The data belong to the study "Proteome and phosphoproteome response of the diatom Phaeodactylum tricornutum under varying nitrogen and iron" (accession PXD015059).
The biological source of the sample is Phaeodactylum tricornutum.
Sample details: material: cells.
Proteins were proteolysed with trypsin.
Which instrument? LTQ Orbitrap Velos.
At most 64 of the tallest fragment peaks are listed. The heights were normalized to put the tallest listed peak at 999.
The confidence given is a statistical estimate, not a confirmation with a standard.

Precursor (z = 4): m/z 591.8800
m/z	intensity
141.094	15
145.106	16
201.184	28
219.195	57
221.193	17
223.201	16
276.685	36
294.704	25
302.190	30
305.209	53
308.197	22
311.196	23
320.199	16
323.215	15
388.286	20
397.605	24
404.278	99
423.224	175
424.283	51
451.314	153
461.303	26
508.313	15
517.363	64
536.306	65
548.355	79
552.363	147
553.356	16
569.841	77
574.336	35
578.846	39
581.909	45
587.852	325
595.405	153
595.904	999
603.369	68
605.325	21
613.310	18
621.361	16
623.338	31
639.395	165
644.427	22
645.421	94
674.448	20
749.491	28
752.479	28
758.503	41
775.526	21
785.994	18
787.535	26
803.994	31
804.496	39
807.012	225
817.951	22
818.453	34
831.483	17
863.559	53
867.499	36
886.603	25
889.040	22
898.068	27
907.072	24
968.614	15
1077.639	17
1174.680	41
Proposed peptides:
1) (itraq8)-VLAGIK(itraq8)PPLDLSTK(itraq8) (prob. 0.99)
PTMs: an iTRAQ 8-plex tag on the N-terminus, an iTRAQ 8-plex tag on K6 and an iTRAQ 8-plex tag on K14 | Molecular formula: C88[13C]21H190N25[15N]3O28 | Precursor mass error: -0.5 ppm | Share of listed intensity explained: 75% | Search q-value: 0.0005 | Protein's organism: Phaeodactylum tricornutum
Interpreted peaks:
mz,ion
595.904,b6^2
587.852,y8^2
807.012,b10^2
423.224,PPLD internal
639.395,y3
451.314,y1
552.363,y2
404.278,b1
645.421,b4
536.306,PPLDL internal
517.363,b2
305.209,cleaved tag
863.559,b11^2
758.503,b5
1174.680,y8
804.496,y9^2+i
578.846,y8-H2O^2
867.499,y5
276.685,y2^2
803.994,y9^2
623.338,PPLDLS internal
749.491,b9^2
752.479,y4
898.068,b12-H2O^2
907.072,b12^2
311.196,y3-H2O^2
889.040,y11^2
644.427,b7^2
308.197,PPL internal
674.448,AGIK(itraq8) internal
1077.639,y7
320.199,y3^2